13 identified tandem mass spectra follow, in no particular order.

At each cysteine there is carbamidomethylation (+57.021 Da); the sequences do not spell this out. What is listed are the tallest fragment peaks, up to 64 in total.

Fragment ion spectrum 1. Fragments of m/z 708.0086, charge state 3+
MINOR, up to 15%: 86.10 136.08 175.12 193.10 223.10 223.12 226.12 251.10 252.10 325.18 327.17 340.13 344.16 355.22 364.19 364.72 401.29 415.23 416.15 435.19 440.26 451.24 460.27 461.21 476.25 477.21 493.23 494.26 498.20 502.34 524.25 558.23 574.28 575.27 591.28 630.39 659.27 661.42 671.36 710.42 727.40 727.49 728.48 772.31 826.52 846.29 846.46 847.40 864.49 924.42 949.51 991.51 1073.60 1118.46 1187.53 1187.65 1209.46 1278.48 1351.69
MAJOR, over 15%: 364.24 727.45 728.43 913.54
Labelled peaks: 401.29 [y_3], 502.34 [y_4], 630.39 [y_5], 727.45 [y_6], 826.52 [y_7], 913.54 [y_8], 251.10 [b_2], 364.19 [b_3], 1209.46 [b_10], 710.42 [y_6-NH3], 355.22 [y_6-H2O^2+], 1278.48 [b_11-H2O], 498.20 [int. GYYN]
Potential peptides: {"SYIGMGYYNCSVPQTILR": 0.90}
Monoisotopic mass: 2121.0023 Da | Mass error: +0.8 ppm | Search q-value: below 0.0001 | Order not fixed by the main ion series: S1-Y2, G4-C10, I16-R18

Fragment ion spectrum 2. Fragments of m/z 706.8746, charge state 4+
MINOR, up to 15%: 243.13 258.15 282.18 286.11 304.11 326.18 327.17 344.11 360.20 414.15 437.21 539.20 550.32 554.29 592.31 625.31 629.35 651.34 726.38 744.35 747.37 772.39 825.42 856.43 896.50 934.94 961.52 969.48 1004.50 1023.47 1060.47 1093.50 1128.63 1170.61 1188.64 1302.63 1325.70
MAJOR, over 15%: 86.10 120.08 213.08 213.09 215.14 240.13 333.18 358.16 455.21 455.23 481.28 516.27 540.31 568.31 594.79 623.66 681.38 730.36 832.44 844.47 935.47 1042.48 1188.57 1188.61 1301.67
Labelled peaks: 333.18 [y_3], 832.44 [y_7], 1004.50 [y_9], 1188.57 [y_11], 594.79 [y_11^2+], 1301.67 [y_12], 651.34 [y_12^2+], 623.66 [y_17^3+], 730.36 [b_7], 258.15 [y_2-H2O], 282.18 [b_3-H2O], 481.28 [b_5-H2O], 825.42 [b_8-H2O], 358.16 [int. DLE], 681.38 [int. PDLEIL], 86.10 [imm L/I]
Potential peptides: {"SVIQACALLPDLEILPSGDRTEIGEK": 0.90}
Monoisotopic mass: 2823.4688 Da | Mass error: +0.2 ppm | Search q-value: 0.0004 | Order not fixed by the main ion series: S1-A7, P10-I14, P16-S17, G18-D19, R20-I23, G24-K26

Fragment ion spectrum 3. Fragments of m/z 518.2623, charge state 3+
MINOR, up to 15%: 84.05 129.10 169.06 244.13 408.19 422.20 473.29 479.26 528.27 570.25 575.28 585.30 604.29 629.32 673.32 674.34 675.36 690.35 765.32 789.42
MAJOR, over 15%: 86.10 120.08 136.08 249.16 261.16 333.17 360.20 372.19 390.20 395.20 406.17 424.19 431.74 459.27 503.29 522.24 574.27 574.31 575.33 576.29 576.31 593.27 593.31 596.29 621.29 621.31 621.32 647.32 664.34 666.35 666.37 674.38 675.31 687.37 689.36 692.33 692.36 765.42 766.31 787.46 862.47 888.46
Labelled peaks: 674.38 [y_6], 789.42 [y_7], 395.20 [y_7^2+], 261.16 [b_2], 390.20 [b_3], 129.10 [y_1-H2O], 372.19 [b_3-H2O], 86.10 [imm L/I], 120.08 [imm F], 136.08 [imm Y]
Potential peptides: {"FLEPYNDSIQAQK": 0.90}
Monoisotopic mass: 1551.7569 Da | Mass error: +5.2 ppm | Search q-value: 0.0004 | Order not fixed by the main ion series: F1-L2, P4-N6, S8-K13

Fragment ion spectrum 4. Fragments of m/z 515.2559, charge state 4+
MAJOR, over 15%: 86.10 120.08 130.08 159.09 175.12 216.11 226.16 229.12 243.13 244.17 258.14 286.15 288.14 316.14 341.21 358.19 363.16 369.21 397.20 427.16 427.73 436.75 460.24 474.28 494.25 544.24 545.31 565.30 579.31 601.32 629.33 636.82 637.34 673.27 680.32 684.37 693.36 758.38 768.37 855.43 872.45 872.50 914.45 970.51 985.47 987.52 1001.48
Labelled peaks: 244.17 [y_2], 494.25 [y_8^2+], 579.31 [y_10^2+], 636.82 [y_11^2+], 693.36 [y_12^2+], 544.24 [b_4], 758.38 [y_6-NH3], 855.43 [y_7-NH3], 768.37 [b_6-H2O], 86.10 [imm L/I], 120.08 [imm F], 159.09 [imm W]
Potential peptides: {"EVWEELDGLDPNRFNPK": 0.90}
Monoisotopic mass: 2056.9854 Da | Mass error: +4.4 ppm | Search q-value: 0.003 | Order not fixed by the main ion series: E1-E4, G8-L9, D10-N15, P16-K17

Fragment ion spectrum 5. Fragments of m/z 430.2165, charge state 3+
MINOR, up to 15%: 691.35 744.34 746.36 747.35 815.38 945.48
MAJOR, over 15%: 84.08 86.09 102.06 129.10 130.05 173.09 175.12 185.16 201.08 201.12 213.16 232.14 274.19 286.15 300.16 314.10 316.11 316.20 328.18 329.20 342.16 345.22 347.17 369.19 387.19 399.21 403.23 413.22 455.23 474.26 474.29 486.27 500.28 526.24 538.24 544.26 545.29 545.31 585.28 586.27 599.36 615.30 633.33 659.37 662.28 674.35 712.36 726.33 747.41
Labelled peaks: 175.12 [y_1], 274.19 [y_2], 345.22 [y_3], 474.26 [y_4], 545.31 [y_5], 674.35 [y_6], 213.16 [b_2], 544.26 [b_5], 615.30 [b_6], 744.34 [b_7], 815.38 [b_8], 726.33 [b_7-H2O], 185.16 [a_2], 316.11 [int. DAE], 86.09 [imm L/I], 102.06 [imm E]
Potential peptides: {"LVESDAEAEAVR": 0.99}
Monoisotopic mass: 1287.6307 Da | Mass error: -2.3 ppm | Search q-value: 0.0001 | Order not fixed by the main ion series: L1-V2, E3-D5

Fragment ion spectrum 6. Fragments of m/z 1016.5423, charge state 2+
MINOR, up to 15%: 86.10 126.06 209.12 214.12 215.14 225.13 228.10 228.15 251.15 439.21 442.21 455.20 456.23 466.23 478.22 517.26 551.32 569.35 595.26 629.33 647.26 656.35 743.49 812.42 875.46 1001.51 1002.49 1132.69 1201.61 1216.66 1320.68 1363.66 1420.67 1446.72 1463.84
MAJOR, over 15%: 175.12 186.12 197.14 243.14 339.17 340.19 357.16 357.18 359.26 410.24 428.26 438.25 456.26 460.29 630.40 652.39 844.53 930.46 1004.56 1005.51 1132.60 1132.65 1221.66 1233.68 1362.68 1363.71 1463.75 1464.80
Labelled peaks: 460.29 [y_4], 630.40 [y_6], 743.49 [y_7], 844.53 [y_8], 1004.56 [y_9], 1132.60 [y_10], 1233.68 [y_11], 1463.75 [y_13], 243.14 [b_2], 357.18 [b_3], 1216.66 [y_11-NH3], 1446.72 [y_13-NH3], 225.13 [b_2-H2O], 339.17 [b_3-H2O], 438.25 [b_4-H2O], 439.21 [b_4-NH3], 551.32 [b_5-H2O], 215.14 [a_2], 86.10 [imm L/I]
Potential peptides: {"ELNVITETQCTLGLTALR": 0.90}
Monoisotopic mass: 2031.0670 Da | Mass error: +1.5 ppm | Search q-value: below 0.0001 | Order not fixed by the main ion series: E1-L2, V4-I5, T6-E7, G13-L14, T15-R18

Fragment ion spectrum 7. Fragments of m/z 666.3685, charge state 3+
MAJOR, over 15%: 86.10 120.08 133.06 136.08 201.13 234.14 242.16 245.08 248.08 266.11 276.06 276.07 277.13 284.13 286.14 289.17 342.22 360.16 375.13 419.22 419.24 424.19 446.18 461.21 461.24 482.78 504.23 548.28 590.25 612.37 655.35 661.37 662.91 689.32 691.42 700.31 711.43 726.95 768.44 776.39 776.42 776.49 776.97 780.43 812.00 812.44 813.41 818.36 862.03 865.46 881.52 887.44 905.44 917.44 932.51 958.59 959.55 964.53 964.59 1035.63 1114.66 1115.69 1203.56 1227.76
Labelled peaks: 234.14 [y_2], 958.59 [y_8], 1114.66 [y_10], 1227.76 [y_11], 662.91 [y_12^2+], 691.42 [y_13^2+], 726.95 [y_14^2+], 776.49 [y_15^2+], 812.00 [y_16^2+], 276.07 [b_2], 375.13 [b_3], 446.18 [b_4], 248.08 [a_2], 86.10 [imm L/I], 120.08 [imm F]
Potential peptides: {"DCVAVAGPLGVTHFLILSK": 0.90}
Monoisotopic mass: 1996.0816 Da | Mass error: +1.1 ppm | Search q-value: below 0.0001 | Order not fixed by the main ion series: D1-C2, G10-V11, T12-L17, S18-K19

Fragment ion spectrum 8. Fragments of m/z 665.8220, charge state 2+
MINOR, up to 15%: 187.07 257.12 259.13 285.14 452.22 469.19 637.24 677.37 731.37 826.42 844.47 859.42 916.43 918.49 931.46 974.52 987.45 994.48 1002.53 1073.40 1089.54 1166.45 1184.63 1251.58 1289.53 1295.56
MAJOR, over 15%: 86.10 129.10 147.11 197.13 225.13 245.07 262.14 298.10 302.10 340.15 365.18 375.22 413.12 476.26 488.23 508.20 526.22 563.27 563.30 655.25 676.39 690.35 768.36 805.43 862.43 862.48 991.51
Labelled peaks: 147.11 [y_1], 262.14 [y_2], 375.22 [y_3], 476.26 [y_4], 563.30 [y_5], 676.39 [y_6], 805.43 [y_7], 225.13 [b_2], 340.15 [b_3], 469.19 [b_4], 526.22 [b_5], 655.25 [b_6], 129.10 [y_1-H2O], 508.20 [b_5-H2O], 637.24 [b_6-H2O], 197.13 [a_2], 245.07 [int. DE], 302.10 [int. DEG], 86.10 [imm L/I]
Potential peptides: {"[-17.0265]-QLDEGEISTIDK": 0.99}
Monoisotopic mass: 1329.6300 Da | Mass error: -0.4 ppm | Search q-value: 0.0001 | Order not fixed by the main ion series: Q1-L2

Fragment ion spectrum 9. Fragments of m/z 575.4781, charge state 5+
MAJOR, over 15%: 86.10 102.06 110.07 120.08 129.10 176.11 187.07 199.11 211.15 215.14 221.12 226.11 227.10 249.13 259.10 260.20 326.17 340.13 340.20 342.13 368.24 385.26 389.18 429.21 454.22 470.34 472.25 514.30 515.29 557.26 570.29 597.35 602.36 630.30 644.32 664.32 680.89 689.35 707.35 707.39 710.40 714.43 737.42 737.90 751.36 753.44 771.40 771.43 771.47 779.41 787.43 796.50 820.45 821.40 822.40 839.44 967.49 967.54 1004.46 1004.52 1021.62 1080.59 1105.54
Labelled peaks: 707.35 [y_7], 820.45 [y_8], 967.49 [y_9], 1080.59 [y_10], 597.35 [y_11^2+], 710.40 [y_13^2+], 787.43 [y_15^2+], 429.21 [b_4], 557.26 [b_5], 129.10 [y_1-H2O], 689.35 [y_7-H2O], 86.10 [imm L/I], 102.06 [imm E], 110.07 [imm H]
Potential peptides: {"IGEEQSPEDAEDGPPELLFIHGGHTAK": 0.90}
Monoisotopic mass: 2872.3515 Da | Mass error: +0.9 ppm | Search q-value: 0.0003 | Order not fixed by the main ion series: I1-E4, S6-D12, G13-P14, P15-E16, H21-K27

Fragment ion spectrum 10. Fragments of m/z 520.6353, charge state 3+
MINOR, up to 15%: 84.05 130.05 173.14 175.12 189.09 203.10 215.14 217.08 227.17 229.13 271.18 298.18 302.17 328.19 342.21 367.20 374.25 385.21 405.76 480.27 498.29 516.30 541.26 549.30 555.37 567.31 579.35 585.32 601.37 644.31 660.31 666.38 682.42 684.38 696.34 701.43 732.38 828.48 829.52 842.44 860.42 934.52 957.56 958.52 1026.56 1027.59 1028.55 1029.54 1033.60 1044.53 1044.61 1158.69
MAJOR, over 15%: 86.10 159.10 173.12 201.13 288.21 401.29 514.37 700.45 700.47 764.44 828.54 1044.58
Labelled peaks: 175.12 [y_1], 288.21 [y_2], 401.29 [y_3], 514.37 [y_4], 700.45 [y_5], 957.56 [y_7], 1044.58 [y_8], 579.35 [y_9^2+], 201.13 [b_2], 302.17 [b_3], 516.30 [b_5], 732.38 [b_7], 860.42 [b_8], 271.18 [y_2-NH3], 342.21 [y_5-NH3^2+], 1026.56 [y_8-H2O], 385.21 [b_4-H2O], 498.29 [b_5-H2O], 585.32 [b_6-H2O], 842.44 [b_8-H2O], 203.10 [int. TT], 86.10 [imm L/I]
Potential peptides: {"SLTTLSEQWIILR": 0.99}
Monoisotopic mass: 1558.8719 Da | Mass error: +7.8 ppm | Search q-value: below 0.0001 | Order not fixed by the main ion series: S1-L2

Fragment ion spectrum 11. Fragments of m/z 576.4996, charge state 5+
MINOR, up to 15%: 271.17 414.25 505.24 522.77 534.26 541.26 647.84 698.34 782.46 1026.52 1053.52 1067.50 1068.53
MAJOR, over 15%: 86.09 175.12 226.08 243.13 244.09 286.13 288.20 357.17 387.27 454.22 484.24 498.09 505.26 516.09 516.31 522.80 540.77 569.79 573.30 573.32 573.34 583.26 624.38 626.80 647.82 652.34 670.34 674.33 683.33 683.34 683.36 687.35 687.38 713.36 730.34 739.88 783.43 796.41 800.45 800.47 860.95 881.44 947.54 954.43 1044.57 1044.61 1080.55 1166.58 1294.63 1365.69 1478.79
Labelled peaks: 175.12 [y_1], 288.20 [y_2], 387.27 [y_3], 516.31 [y_4], 573.34 [y_5], 687.38 [y_6], 800.47 [y_7], 947.54 [y_8], 1044.57 [y_9], 522.80 [y_9^2+], 583.26 [b_6], 954.43 [b_9], 1067.50 [b_10], 534.26 [b_10^2+], 1166.58 [b_11], 1294.63 [b_12], 647.82 [b_12^2+], 1365.69 [b_13], 683.34 [b_13^2+], 1478.79 [b_14], 739.88 [b_14^2+], 796.41 [b_15^2+], 860.95 [b_16^2+], 271.17 [y_2-NH3], 670.34 [y_6-NH3], 782.46 [y_7-H2O], 783.43 [y_7-NH3], 674.33 [b_13-H2O^2+], 243.13 [int. IE], 357.17 [int. IEN], 86.09 [imm L/I]
Potential peptides: {"LGDPAEYAHLVQAIIENPFLNGEVIR": 0.99}
Monoisotopic mass: 2877.5025 Da | Mass error: -14.2 ppm | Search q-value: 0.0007 | Order not fixed by the main ion series: L1-E6, Y7-H9

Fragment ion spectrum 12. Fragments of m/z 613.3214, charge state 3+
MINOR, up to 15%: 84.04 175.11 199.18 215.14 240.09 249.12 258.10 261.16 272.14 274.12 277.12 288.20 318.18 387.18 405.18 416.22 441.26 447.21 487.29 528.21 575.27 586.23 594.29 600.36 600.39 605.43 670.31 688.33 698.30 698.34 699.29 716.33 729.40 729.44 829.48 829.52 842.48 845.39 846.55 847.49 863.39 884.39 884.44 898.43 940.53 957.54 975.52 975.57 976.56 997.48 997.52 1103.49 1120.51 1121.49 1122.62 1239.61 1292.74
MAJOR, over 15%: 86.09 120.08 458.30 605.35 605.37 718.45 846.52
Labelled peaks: 288.20 [y_2], 458.30 [y_4], 605.37 [y_5], 718.45 [y_6], 846.52 [y_7], 975.57 [y_8], 1122.62 [y_9], 1292.74 [y_11], 716.33 [b_7], 863.39 [b_8], 1120.51 [b_10], 829.48 [y_7-NH3], 957.54 [y_8-H2O], 528.21 [b_5-H2O], 586.23 [b_6-NH3], 698.34 [b_7-H2O], 845.39 [b_8-H2O], 1103.49 [b_10-NH3], 261.16 [int. IF], 274.12 [int. CL], 318.18 [int. GIF], 84.04 [imm E-H2O], 86.09 [imm L/I], 120.08 [imm F]
Potential peptides: {"GNTCLGIFEQIFGLIR": 0.90}
Monoisotopic mass: 1836.9556 Da | Mass error: -7.2 ppm | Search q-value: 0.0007 | Order not fixed by the main ion series: G1-L5, G6-I7, G13-L14, I15-R16

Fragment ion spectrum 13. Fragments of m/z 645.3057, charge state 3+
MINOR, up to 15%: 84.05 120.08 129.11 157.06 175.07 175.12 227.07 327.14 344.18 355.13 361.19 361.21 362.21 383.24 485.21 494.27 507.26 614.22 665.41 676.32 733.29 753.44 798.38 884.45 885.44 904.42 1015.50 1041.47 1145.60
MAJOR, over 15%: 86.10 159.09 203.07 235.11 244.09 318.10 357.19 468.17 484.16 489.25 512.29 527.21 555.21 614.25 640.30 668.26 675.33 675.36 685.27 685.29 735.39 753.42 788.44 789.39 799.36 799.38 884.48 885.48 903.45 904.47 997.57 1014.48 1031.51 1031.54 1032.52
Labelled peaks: 383.24 [y_3], 512.29 [y_4], 753.42 [y_6], 884.48 [y_7], 997.57 [y_8], 735.39 [y_12^2+], 203.07 [b_2], 318.10 [b_3], 494.27 [y_4-H2O], 733.29 [b_7-H2O], 175.07 [a_2], 86.10 [imm L/I], 120.08 [imm F], 159.09 [imm W]
Potential peptides: {"SDDFGQTWIMIQEHVK": 0.90}
Monoisotopic mass: 1932.9040 Da | Mass error: -4.5 ppm | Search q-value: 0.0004 | Order not fixed by the main ion series: S1-D2, G5-W8, I11-Q12, H14-K16

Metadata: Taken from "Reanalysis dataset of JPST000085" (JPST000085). The sample analysed here came from Homo sapiens. Deep single-shot proteome profiling of a human induced pluripotent stem cell line using a two-meter monolithic silica C18 capillary column without prefractionation. There are no experimental groups; runs appear to be repeated analyses of three samples. iPSC (585A1) protein digest analysed without prefractionation on a 2-m monolithic silica C18 capillary column, TripleTOF 5600; searched with ProteinPilot, X!Tandem and Comet against UniProt/Swiss-Prot human, 1% FDR. Digestion of the proteins employed trypsin. Spectra from TripleTOF 5600.